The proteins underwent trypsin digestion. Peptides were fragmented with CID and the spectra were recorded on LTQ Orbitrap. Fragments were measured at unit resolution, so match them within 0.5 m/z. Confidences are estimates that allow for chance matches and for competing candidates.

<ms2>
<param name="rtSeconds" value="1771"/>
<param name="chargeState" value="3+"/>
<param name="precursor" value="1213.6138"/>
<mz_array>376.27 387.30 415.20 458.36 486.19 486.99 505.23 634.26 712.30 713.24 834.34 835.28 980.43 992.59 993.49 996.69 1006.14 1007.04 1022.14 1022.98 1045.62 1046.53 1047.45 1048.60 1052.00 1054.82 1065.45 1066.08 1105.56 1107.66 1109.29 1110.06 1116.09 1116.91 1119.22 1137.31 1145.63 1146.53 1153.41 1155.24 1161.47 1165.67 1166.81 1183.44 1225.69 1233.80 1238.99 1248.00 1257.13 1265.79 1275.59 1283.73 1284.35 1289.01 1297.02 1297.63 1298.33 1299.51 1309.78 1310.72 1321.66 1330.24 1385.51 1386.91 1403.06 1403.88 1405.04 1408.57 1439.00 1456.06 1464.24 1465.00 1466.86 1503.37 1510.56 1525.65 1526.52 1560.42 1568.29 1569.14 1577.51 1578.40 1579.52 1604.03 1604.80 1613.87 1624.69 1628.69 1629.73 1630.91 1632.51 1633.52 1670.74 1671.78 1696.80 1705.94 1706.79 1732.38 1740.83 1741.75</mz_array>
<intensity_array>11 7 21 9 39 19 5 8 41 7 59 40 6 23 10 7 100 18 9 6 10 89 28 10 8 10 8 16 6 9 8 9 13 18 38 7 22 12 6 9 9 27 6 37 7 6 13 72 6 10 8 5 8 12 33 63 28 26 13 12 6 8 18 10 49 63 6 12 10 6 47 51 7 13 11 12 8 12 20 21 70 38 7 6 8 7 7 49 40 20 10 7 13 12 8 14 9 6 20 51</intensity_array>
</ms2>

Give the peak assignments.
y1 +K[TMT6plex]: 376.27
y2 +E: 505.23
y3 +E: 634.26
y5 +AE: 834.34
y7 +PD: 1046.53
y8 +V: 1145.63
y12: 1628.69
y14++ +GK[TMT6plex]: 1022.14
y15++ +S: 1065.45
y16++ +T: 1116.09
y17++ +V: 1165.67
y19++ +AE: 1265.79
y20++ +E: 1330.24
y23++ +GPN: 1464.24
y25++ +PE: 1577.51
y25+++: 1052.00
b3 +[TMT6plex]-GGA: 415.20
b4 +A: 486.19
b6 +PE: 712.30
b9 +GPN: 980.43
b13: 1408.57
b17++: 1006.14
b18++ +P: 1054.82
b19++ +E: 1119.22
b20++ +Q: 1183.44
b21++ +E: 1248.00
b22++ +V: 1297.63
b24++ +PD: 1403.06
b25++ +A: 1439.00
b26++ +E: 1503.37
b28++ +EE: 1632.51
b18-H2O++: 1045.62
b19-H2O++: 1110.06
a3: 387.30
b6 M+1: 713.24
y5 M+1: 835.28
y7 M+1: 1047.45
y8 M+1: 1146.53
y12 M+1: 1629.73

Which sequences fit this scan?
[TMT6plex]-GGAAPEGPNEAEVTSGK[TMT6plex]PEQEVPDAEEEK[TMT6plex] (0.99)